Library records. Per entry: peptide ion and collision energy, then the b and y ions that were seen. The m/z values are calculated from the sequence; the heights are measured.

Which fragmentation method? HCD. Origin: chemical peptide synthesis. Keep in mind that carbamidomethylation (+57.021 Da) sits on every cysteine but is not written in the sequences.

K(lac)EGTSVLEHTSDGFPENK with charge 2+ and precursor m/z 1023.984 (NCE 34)
1560.718 | 15.3% [b14]
1373.633 | 21.3% [y12]
1356.628 | 16.7% [b12]
1131.506 | 16.1% [y10]
1053.521 | 13.1% [b9]
994.448 | 13.2% [y9]
893.400 | 11.2% [y8]
487.251 | 100.0% [y4]
330.166 | 22.4% [b2]
261.156 | 49.2% [y2]
147.113 | 16.9% [y1]

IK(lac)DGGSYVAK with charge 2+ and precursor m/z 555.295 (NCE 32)
996.500 | 35.7% [y9]
892.441 | 2.7% [b8]
796.384 | 100.0% [y8]
793.373 | 5.3% [b7]
681.357 | 30.6% [y7]
630.309 | 3.4% [b6]
624.335 | 5.9% [y6]
567.314 | 1.7% [y5]
498.753 | 25.8% [y9^2]
480.282 | 4.4% [y4]
429.234 | 6.8% [b3]
317.218 | 13.8% [y3]
314.207 | 30.2% [b2]
284.160 | 4.8% [y5^2]
218.150 | 23.8% [y2]
147.113 | 27.8% [y1]

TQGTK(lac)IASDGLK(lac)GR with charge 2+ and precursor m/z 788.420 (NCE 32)
1346.727 | 50.0% [y12]
1289.706 | 9.9% [y11]
1188.658 | 22.9% [y10]
988.542 | 61.1% [y9]
974.479 | 1.3% [b9]
875.458 | 100.0% [y8]
859.452 | 2.7% [b8]
804.421 | 79.5% [y7]
772.420 | 2.8% [b7]
717.389 | 40.5% [y6]
701.383 | 17.0% [b6]
645.357 | 1.5% [y11^2]
602.362 | 77.6% [y5]
594.833 | 1.9% [y10^2]
588.299 | 20.9% [b5]
545.341 | 1.7% [y4]
516.254 | 0.6% [b10^2]
494.775 | 2.0% [y9^2]
432.257 | 19.8% [y3]
388.183 | 16.7% [b4]
287.135 | 28.6% [b3]
232.140 | 24.1% [y2]
230.114 | 67.9% [b2]
175.119 | 27.4% [y1]